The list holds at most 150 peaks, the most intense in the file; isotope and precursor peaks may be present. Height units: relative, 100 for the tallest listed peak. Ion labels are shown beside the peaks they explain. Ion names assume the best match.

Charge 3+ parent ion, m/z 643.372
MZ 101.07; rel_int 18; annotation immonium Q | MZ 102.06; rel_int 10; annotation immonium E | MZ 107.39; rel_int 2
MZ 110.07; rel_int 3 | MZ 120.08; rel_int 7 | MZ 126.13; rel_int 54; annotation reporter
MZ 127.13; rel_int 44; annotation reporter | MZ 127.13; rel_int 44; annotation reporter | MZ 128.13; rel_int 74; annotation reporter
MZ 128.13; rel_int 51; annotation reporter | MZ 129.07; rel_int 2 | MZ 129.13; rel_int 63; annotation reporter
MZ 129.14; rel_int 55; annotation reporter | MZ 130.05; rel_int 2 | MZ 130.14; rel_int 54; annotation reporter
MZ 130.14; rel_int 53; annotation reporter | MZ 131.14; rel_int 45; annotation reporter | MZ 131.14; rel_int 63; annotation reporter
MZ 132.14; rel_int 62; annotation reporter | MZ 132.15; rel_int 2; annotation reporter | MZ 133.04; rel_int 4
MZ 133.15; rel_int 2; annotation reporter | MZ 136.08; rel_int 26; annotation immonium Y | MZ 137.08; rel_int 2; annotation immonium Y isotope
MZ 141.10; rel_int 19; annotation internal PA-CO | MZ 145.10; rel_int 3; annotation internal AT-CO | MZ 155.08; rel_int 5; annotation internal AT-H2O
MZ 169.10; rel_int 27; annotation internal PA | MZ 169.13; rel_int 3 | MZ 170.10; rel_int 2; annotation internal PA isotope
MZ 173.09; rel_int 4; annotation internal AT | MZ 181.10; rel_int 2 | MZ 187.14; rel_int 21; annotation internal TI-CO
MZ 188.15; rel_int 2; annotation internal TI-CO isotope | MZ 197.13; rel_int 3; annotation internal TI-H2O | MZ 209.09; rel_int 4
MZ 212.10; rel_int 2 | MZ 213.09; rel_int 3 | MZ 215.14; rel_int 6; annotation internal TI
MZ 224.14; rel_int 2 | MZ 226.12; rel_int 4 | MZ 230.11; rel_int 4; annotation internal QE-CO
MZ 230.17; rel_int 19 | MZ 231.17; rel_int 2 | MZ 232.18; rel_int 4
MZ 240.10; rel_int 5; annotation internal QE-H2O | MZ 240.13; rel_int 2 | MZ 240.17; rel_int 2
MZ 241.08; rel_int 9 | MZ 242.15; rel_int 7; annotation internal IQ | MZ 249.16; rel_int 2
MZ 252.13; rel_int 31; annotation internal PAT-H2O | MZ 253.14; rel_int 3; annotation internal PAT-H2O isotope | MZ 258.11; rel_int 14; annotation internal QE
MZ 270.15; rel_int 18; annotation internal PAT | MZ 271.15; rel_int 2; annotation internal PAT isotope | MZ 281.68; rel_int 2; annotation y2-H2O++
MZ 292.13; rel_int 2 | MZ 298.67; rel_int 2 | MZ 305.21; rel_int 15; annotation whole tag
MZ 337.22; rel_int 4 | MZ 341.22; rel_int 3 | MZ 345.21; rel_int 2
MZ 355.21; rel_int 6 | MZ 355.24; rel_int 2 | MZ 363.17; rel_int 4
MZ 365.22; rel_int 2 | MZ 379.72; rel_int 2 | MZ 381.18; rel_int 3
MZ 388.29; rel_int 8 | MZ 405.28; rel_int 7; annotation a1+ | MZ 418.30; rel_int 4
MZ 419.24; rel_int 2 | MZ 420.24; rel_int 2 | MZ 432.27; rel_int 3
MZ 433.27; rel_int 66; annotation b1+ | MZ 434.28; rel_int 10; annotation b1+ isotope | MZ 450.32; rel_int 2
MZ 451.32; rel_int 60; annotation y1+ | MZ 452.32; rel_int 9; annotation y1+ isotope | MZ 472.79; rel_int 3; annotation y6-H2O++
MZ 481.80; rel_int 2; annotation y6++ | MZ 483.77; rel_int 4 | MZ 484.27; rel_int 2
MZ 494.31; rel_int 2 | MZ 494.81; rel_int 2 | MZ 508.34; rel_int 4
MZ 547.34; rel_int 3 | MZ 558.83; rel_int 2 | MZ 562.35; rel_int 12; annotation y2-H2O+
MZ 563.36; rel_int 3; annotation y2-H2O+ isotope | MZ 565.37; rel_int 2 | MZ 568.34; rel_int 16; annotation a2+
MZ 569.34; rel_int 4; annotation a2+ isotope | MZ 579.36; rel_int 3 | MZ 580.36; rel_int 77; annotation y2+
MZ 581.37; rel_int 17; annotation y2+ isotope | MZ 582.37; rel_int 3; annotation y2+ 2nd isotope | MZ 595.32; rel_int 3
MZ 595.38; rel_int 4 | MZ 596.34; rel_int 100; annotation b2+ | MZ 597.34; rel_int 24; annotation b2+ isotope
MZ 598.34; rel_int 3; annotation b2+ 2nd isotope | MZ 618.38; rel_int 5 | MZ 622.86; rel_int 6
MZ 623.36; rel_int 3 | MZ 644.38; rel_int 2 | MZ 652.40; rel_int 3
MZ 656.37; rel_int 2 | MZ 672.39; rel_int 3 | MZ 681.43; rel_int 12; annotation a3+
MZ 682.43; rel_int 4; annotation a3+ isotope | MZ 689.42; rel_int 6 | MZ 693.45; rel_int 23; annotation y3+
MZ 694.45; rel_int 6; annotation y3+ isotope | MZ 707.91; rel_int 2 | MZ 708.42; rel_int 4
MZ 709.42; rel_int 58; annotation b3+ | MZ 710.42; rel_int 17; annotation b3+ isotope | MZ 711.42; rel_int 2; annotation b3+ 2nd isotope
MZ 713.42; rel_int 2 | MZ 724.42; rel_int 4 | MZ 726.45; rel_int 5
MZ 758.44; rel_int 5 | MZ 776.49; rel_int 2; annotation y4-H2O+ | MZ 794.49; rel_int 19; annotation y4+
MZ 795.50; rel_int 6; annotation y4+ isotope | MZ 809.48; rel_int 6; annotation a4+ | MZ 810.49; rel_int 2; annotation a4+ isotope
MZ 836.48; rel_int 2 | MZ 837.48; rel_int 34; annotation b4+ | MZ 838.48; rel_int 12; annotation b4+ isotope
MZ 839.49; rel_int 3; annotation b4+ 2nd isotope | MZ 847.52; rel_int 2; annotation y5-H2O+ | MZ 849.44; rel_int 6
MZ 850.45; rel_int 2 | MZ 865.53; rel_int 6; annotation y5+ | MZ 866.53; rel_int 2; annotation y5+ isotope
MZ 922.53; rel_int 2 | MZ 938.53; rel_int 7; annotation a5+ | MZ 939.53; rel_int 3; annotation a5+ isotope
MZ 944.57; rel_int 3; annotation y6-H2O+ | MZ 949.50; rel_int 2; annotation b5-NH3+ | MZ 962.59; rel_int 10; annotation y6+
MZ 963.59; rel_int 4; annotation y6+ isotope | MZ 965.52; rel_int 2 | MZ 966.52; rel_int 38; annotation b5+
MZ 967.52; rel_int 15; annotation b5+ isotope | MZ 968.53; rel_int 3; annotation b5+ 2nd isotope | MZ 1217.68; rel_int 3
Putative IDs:
  [TMTpro]-QYIQEPATIEK[TMTpro] (very high, 99%)
Modified residues: a TMTpro tag on the N-terminus and a TMTpro tag on K11
Calculated mass: 1927.0912 Da
Intensity explained: 88%
Backbone bonds with an ion: 10 of 10
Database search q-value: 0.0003
Measured neutral mass: 1927.094 Da
Likely co-fragmented peptide: [TMTpro]-LEAAC[Carbamidomethyl]VGTVESGK[TMTpro] (3+), giving y2+ at 508.34 | b2+ at 547.34 | b3+ at 618.38 | b4+ at 689.42 | y4+ at 724.42 | b5+ at 849.44

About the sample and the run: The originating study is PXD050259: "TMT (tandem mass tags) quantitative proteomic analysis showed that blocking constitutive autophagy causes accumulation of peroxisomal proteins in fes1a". In terms of species, the sample is from Arabidopsis thaliana. Digestion: trypsin. MS/MS on Q Exactive HF, fragmentation by HCD.